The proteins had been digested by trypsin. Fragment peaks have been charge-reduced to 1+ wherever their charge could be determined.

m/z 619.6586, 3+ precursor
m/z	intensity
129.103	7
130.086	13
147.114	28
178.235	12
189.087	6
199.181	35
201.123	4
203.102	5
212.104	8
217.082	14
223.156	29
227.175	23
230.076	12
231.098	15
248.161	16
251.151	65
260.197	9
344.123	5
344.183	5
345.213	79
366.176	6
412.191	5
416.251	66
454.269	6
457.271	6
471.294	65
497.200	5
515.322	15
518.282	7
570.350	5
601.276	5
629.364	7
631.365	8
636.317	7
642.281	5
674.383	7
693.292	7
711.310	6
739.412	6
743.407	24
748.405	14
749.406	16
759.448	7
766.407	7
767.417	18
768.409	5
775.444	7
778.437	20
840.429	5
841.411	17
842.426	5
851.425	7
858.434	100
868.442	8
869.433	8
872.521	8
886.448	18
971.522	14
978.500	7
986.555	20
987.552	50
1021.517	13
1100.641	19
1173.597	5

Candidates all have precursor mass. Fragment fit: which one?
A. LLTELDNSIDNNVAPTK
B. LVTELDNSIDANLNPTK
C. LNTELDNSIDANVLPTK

Chosen: A (LLTELDNSIDNNVAPTK).

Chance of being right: 99%
Annotation: 129.103: y_1-H2O | 130.086: y_1-NH3 | 147.114: y_1 | 199.181: a_2 | 201.123: int(SI) | 203.102: int(TE-CO) | 227.175: b_2 | 230.076: int(DN) | 231.098: int(TE) | 248.161: y_2 | 344.123: int(DNN) | 344.183: int(LTE) | 345.213: y_3 | 416.251: y_4 | 457.271: b_4 | 515.322: y_5 | 570.350: b_5 | 629.364: y_6 | 743.407: y_7 | 840.429: y_8-H2O | 841.411: y_8-NH3 | 858.434: y_8 | 868.442: b_8-H2O | 869.433: b_8-NH3 | 886.448: b_8 | 971.522: y_9